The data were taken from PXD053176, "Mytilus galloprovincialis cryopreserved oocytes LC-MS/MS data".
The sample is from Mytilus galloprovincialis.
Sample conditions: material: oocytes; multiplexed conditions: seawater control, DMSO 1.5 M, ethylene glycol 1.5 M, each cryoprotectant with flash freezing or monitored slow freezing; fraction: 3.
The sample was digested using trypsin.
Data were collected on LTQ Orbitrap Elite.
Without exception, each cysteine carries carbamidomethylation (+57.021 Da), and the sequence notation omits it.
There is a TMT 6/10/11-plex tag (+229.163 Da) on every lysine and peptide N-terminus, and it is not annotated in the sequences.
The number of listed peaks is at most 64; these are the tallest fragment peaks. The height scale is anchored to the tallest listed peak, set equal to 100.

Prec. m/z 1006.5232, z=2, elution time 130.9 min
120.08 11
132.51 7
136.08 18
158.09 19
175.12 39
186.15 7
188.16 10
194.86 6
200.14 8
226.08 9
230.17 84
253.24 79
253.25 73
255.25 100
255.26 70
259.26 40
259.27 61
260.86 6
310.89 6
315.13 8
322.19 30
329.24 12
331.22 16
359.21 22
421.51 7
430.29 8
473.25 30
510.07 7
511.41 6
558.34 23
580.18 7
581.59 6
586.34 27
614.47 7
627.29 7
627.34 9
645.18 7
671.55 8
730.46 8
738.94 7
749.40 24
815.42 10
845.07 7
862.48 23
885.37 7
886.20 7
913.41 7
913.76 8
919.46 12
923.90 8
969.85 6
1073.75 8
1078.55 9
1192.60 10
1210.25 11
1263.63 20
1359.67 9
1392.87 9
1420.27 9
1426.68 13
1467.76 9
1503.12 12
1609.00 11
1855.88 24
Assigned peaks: 175.12 [y1 +R], 322.19 [y2 +F], 1263.63 [y10], 1426.68 [y11 +Y], 359.21 [b1 +E], 473.25 [b2 +N], 586.34 [b3 +I], 749.40 [b4 +Y], 862.48 [b5 +L], 1078.55 [b7 +SE], 1192.60 [b8 +N], 158.09 [y1-NH3], 331.22 [a1], 558.34 [a3], 120.08 [F immonium], 136.08 [Y immonium], 230.17 [tag ion]
Sequence: ENIYLSENQLQEFR, probability 90%
Modified residues: only the fixed ones; Molecular formula: C86[13C]4H139N22[15N]O29; Precursor error: +5.2 ppm; Backbone bonds with an ion: 9 of 13; Observed mass: 2011.032 Da